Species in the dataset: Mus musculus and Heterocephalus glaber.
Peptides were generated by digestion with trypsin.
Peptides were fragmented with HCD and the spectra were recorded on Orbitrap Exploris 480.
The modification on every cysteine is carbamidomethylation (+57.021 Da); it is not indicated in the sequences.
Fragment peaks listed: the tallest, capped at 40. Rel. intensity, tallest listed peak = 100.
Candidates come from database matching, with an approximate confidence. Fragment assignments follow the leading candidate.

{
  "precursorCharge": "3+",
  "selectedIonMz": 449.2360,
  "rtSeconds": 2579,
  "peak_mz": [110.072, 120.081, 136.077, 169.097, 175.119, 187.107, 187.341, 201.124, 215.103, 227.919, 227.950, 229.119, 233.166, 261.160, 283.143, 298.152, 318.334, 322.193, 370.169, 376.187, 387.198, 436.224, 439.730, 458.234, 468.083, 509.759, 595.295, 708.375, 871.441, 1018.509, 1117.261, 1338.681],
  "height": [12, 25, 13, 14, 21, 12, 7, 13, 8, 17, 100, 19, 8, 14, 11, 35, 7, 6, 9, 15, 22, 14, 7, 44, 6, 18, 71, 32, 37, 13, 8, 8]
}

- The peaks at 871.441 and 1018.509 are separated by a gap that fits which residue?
  It works out to 147.068, which fits phenylalanine (F) (residue mass 147.068).

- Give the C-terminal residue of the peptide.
  It is arginine (R).

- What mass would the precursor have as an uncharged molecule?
  The m/z less the proton mass (1.00728), all multiplied by 3, is 1344.686 Da.

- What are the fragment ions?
  175.12: y1; 387.20: y3; 458.23: y4; 595.30: y5; 298.15: y5^2+; 708.38: y6; 871.44: y7; 436.22: y7^2+; 1018.51: y8; 509.76: y8^2+; 215.10: b2; 370.17: y3-NH3; 187.11: a2; 169.10: internal-AP; 201.12: internal-DL-CO; 229.12: internal-DL; 233.17: internal-LF-CO; 261.16: internal-LF; 376.19: internal-DLF; 110.07: imm(H); 120.08: imm(F); 136.08: imm(Y)

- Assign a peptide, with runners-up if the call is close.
  VDLFYLHAPDR
Probability correct: 99%

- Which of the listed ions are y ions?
  y1, y3, y4, y5, y6, y7 and y8.

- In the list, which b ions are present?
  b2.